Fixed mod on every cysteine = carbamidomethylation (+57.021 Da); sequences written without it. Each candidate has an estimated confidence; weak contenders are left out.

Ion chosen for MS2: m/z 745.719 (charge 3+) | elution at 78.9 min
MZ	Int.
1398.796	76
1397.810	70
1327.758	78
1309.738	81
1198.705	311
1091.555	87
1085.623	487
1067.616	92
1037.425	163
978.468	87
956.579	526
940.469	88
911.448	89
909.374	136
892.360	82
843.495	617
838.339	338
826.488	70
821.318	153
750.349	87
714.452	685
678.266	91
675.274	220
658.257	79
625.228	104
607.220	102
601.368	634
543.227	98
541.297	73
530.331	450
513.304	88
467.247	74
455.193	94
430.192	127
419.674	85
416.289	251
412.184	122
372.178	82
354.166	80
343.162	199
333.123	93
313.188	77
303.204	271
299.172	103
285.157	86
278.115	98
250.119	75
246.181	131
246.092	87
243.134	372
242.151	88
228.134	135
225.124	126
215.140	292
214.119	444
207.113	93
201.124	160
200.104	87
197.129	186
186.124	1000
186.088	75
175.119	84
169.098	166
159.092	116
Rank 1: NVESMNYAQIELELANLGVK, 99%
Molecular formula: C97H159N25O33S; Theoretical neutral mass: 2234.1253 Da; Explained intensity: 81%; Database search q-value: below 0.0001; Observed mass: 2234.135 Da; Order taken from the database: N1-V2, M5-N6, V19-K20
Fragment annotation: a2 = 186.124, y7 = 714.452, y6 = 601.368, y8 = 843.495, y9 = 956.579, y10 = 1085.623, y5 = 530.331, b2 = 214.119, IE internal = 243.134, b7 = 838.339, y11 = 1198.705, IE-CO internal = 215.140, y3 = 303.204, y4 = 416.289, b6 = 675.274, b3 = 343.162, b7-NH3 = 821.318, b8 = 909.374, NL internal = 228.134, y2 = 246.181, b4 = 430.192, IE-H2O internal = 225.124, b4-H2O = 412.184, LAN internal = 299.172, NY internal = 278.115, b5-H2O = 543.227, SMN internal = 333.123, y10-H2O = 1067.616, QI internal = 242.151, y5-NH3 = 513.304, AQ internal = 200.104, MN internal = 246.092, NLG internal = 285.157, b8-NH3 = 892.360, ELE internal = 372.178, y12-NH3 = 1309.738, ELE-H2O internal = 354.166, b6-NH3 = 658.257, AQI internal = 313.188, NY-CO internal = 250.119, AN internal = 186.088, y13 = 1397.810

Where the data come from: Enzymatic digestion was performed using trypsin. MS2 fragmentation method: HCD.